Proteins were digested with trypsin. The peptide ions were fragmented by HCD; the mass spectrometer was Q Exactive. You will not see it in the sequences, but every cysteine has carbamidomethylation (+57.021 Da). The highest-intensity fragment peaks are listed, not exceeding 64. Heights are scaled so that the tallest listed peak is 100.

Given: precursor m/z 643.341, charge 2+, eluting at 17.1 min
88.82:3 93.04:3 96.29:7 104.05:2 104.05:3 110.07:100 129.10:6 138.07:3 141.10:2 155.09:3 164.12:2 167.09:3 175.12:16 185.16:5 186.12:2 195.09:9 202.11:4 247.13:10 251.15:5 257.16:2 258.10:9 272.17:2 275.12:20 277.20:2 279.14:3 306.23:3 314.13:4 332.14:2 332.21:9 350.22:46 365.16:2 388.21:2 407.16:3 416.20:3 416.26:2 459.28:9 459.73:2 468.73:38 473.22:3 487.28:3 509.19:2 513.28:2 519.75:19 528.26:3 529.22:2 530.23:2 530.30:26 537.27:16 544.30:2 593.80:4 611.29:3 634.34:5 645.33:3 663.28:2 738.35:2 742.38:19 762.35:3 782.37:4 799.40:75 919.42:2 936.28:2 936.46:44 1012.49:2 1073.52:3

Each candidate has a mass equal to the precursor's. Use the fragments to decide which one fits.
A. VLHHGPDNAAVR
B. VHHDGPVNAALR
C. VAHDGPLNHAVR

(A)
Matching the b and y ions to the spectrum gives 15 for A, 2 for B and 3 for C.

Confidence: 99%
Annotation:
175.12  y1
416.26  y4
530.30  y5
645.33  y6
742.38  y7
799.40  y8
936.46  y9
468.73  y9++
1073.52  y10
537.27  y10++
593.80  y11++
350.22  b3
487.28  b4
544.30  b5
1012.49  b10
257.16  y2-NH3
513.28  y5-NH3
782.37  y8-NH3
459.73  y9-H2O++
528.26  y10-H2O++
332.21  b3-H2O
185.16  a2
459.28  a4
634.34  p-H2O++
167.09  internal HG-CO
195.09  internal HG
247.13  internal HH-CO
251.15  internal LH
275.12  internal HH
332.14  internal HHG
388.21  internal LHH
407.16  internal HGPD
110.07  imm H